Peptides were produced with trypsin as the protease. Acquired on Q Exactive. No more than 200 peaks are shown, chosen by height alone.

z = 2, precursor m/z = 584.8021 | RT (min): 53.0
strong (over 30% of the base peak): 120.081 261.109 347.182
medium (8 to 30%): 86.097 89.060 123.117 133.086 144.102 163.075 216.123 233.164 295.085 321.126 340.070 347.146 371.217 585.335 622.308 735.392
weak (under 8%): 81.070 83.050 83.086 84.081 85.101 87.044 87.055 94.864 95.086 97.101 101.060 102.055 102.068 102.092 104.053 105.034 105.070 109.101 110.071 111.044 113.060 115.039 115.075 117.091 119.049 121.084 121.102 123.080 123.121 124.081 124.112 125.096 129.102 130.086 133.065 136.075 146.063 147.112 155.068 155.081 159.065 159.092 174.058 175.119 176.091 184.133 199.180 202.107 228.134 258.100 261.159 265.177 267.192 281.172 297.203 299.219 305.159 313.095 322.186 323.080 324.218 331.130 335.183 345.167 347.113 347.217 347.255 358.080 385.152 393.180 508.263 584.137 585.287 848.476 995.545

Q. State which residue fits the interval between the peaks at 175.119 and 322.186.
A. It works out to 147.067, which fits phenylalanine (F) (residue mass 147.068).

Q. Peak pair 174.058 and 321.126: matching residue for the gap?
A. It works out to 147.068, which fits phenylalanine (F) (residue mass 147.068).

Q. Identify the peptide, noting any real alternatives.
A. [Acetyl]-MFIINWFR [confident, 99%]

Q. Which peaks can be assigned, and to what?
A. 120.081 -> imm. F, 86.097 -> imm. L/I, 735.392 -> y5+, 321.126 -> b2+, 622.308 -> y4+, 175.119 -> y1+, 848.476 -> y6+, 121.084 -> imm. F 13C, 159.092 -> imm. W, 104.053 -> imm. M, 322.186 -> y2+, 995.545 -> y7+, 174.058 -> b1+, 146.063 -> a1+, 87.055 -> imm. N, 508.263 -> y3+, 305.159 -> y2-NH3+